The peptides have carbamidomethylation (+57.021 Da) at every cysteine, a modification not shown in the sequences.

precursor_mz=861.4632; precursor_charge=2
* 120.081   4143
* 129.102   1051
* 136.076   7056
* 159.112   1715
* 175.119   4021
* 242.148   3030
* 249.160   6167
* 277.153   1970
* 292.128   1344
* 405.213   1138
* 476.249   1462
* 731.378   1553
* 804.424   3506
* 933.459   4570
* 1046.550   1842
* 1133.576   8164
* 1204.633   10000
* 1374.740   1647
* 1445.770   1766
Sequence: IYAGLASIEDTTALQR
Probability: 0.90
Mods: none
Molecular formula: C75H124N20O26
Mass error: +7.1 ppm
Backbone bonds with an ion: 9 of 15
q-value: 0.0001
Residues the ladder does not order: I1-Y2, D10-Q15
Interpreted peaks:
| m/z | ion |
|---|---|
| 175.119 | y1 |
| 804.424 | y7 |
| 933.459 | y8 |
| 1046.550 | y9 |
| 1133.576 | y10 |
| 1204.633 | y11 |
| 1374.740 | y13 |
| 1445.770 | y14 |
| 277.153 | b2 |
| 405.213 | b4 |
| 249.160 | a2 |
| 242.148 | internal LQ |
| 292.128 | internal YAG |
| 136.076 | imm(Y) |

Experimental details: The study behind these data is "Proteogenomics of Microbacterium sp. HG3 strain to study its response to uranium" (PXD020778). The sample was sourced from Microbacterium sp. Recorded for this sample: strain: HG3. The protein sample was treated with trypsin for digestion. The instrument was Q Exactive HF.